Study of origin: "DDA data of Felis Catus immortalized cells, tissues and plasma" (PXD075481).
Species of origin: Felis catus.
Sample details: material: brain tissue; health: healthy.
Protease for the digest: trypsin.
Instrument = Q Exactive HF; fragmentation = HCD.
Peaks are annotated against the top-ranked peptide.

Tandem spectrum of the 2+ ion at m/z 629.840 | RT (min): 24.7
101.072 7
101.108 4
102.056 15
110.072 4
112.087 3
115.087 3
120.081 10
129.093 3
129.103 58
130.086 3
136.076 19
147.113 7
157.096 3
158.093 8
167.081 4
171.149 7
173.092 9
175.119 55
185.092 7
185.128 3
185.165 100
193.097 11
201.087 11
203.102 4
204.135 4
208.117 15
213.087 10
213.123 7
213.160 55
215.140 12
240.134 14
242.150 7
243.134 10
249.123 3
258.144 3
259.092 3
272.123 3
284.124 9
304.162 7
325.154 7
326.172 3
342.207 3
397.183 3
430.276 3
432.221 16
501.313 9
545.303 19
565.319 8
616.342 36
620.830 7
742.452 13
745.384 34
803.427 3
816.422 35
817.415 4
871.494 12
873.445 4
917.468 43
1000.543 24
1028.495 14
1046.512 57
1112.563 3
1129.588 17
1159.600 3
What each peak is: 175.12: y1, 304.16: y2, 432.22: y3, 545.30: y4, 616.34: y5, 745.38: y6, 816.42: y7, 917.47: y8, 1046.51: y9, 1159.60: y10, 213.16: b2, 158.09: y1-NH3, 1028.50: y9-H2O, 185.17: a2, 620.83: prec-H2O(2+), 173.09: int TA, 185.13: int AI, 201.09: int AE, 215.14: int LE-CO, 242.15: int IQ, 243.13: int LE, 272.12: int AEA, 101.07: imm(Q), 102.06: imm(E), 112.09: imm(R-NH3)
Ranking:
* VLETAEAIQER - confident
Formula: C53H91N15O20
Theoretical neutral mass: 1257.6565 Da
Share of listed intensity explained: 63%
Species: Felis catus
Residues whose order the peaks leave open: none
Further peaks fit a co-eluting peptide: KEEELQAALAR [z=2] - 258.14: b2, 430.28: y4, 501.31: y5, 1000.54: y9, 1129.59: y10